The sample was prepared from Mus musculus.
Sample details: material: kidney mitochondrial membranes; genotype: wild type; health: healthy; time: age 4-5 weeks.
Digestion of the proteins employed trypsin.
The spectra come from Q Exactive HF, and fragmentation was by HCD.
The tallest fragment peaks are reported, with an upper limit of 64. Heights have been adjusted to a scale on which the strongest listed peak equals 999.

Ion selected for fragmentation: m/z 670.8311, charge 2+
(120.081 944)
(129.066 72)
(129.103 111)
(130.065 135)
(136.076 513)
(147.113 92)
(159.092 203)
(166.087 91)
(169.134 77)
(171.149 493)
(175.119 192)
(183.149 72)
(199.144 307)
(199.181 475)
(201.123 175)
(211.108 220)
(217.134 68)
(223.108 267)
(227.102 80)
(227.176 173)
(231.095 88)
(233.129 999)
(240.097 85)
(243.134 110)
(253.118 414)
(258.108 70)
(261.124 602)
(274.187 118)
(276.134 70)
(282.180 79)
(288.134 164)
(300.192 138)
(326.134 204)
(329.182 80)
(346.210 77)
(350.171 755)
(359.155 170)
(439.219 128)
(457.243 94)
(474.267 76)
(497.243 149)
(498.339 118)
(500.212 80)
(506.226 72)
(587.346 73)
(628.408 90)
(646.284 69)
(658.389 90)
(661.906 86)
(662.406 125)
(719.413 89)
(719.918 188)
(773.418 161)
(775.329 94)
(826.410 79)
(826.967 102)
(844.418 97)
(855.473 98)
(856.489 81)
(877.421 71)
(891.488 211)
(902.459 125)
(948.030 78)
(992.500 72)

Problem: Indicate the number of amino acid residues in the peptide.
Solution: Residues: 11.

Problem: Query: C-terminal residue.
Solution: A (alanine).

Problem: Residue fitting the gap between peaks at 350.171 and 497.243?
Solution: Here the gap is 147.072, a match for phenylalanine (F) with its residue mass of 147.068.

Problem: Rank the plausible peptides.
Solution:
1. VVTWTEQFPYA | very high, 99%

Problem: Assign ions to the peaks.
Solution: y2 (253.118); y3 (350.171); y4 (497.243); b2 (199.144); b3 (300.192); b7 (844.418); b3-H2O (282.180); b7-H2O (826.410); a2 (171.149); internal TEQ (359.155); internal TEQF (506.226); imm. F (120.081); imm. Y (136.076); imm. W (159.092)

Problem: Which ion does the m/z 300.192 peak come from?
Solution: At m/z 300.192: b3, corresponding to the first 3 residues (VVT), charge 1+.

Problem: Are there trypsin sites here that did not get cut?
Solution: Missed cleavages: none.

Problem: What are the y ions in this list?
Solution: y2, y3 and y4.

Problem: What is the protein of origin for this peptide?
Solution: Cytochrome P450 4B1 (Cyp4b1, Q64462), residues 70 to 80.